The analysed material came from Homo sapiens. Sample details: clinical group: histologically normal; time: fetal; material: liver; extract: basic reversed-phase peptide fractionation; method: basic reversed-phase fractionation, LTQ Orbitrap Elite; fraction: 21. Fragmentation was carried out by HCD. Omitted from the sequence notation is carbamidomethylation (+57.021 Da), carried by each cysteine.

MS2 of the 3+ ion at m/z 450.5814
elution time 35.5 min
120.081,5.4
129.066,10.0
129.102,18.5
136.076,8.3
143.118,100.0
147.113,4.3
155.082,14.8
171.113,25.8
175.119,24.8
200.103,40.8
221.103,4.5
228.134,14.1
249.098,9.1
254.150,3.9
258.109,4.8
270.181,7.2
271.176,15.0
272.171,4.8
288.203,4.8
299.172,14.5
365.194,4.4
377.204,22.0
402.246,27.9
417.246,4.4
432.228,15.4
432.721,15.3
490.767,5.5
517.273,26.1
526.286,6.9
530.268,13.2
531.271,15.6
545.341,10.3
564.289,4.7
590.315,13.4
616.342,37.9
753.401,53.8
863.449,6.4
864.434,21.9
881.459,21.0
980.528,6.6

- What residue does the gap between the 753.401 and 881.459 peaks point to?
  The gap amounts to 128.058; the matching residue is glutamine (Q) at residue mass 128.059.

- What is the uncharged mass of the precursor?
  (m/z − 1.00728) × 3 = 1348.722 Da.

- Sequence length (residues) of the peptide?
  13 residues in total.

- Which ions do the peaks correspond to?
  143.118: a2
753.401: y6
200.103: internal-GAA
616.342: y5
402.246: y3
517.273: y4
171.113: b2
175.119: y1
377.204: y6++
864.434: y7-NH3
881.459: y7
432.228: y7-H2O++
432.721: y7-NH3++
271.176: y2-NH3
299.172: b4
228.134: b3
590.315: y11++
129.066: internal-GA
526.286: y9++
980.528: y8
863.449: y7-H2O
490.767: y8++
288.203: y2
365.194: internal-VQH

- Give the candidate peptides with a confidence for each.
  AVGAAVQHVDNLR
Assignment confidence: near certain

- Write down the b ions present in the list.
  b2, b3 and b4.

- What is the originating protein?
  Hemoglobin subunit mu (HBM, Q6B0K9), residues 65 to 77.

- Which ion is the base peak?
  m/z 143.118 is assigned as a2, that is, the first 2 residues (AV), charge 1+, minus CO.

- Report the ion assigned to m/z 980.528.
  The identity of the m/z 980.528 peak is y8: the last 8 residues (VQHVDNLR), charge 1+.